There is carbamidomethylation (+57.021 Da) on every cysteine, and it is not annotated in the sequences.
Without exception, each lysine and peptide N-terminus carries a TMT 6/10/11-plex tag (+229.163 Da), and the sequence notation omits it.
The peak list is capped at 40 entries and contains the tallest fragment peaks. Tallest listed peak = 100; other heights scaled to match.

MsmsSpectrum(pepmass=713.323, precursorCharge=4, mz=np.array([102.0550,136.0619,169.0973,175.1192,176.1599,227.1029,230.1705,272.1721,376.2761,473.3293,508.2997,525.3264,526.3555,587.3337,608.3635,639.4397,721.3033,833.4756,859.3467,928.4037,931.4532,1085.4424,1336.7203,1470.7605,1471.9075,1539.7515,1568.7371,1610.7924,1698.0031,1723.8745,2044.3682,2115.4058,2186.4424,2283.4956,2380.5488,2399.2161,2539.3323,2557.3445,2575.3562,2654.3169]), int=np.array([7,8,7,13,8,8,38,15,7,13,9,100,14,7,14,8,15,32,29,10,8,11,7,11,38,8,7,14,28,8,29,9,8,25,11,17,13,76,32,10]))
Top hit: SECDS(ph)S(ph)PEPKALPQT(ph)PRPR, 85% / another sequence or form, 15%
Molecular formula: C105[13C]8H189N30[15N]2O45P3S | Theoretical neutral mass: 2849.2627 Da | Intensity explained: 52% | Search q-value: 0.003 | From protein: Serine/arginine repetitive matrix protein 2 (SRRM2, Q9UQ35) | Order taken from the database: S1-D4, S5-L12, P13-T15, P16-R17
Assigned peaks: 525.3264 -> y4 | 230.1705 -> tag ion | 1471.9075 -> y11-H3PO4 | 833.4756 -> y7-H3PO4 | 859.3467 -> b10-H2O++ | 1698.0031 -> y13-H3PO4 | 721.3033 -> b4 | 272.1721 -> y2 | 608.3635 -> y5-H3PO4 | 526.3555 -> internal PKA | 175.1192 -> y1 | 508.2997 -> y4-NH3 | 639.4397 -> internal PKAL | 931.4532 -> y7 | 227.1029 -> internal PE | 102.0550 -> Imm-E

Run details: This sample is of Homo sapiens origin. Experimental condition: strain: SPC2 induced pluripotent stem cell line; material: iPSC-derived alveolar epithelial type 2 cells; time: day 113 of differentiation; medium: CK+DCI medium, 3D Matrigel alveolospheres. Peptides were generated by digestion with trypsin. Instrument: Q Exactive HF-X. Peaks come from MaxQuant's processed lists, in which most multiply charged fragments are given as 1+.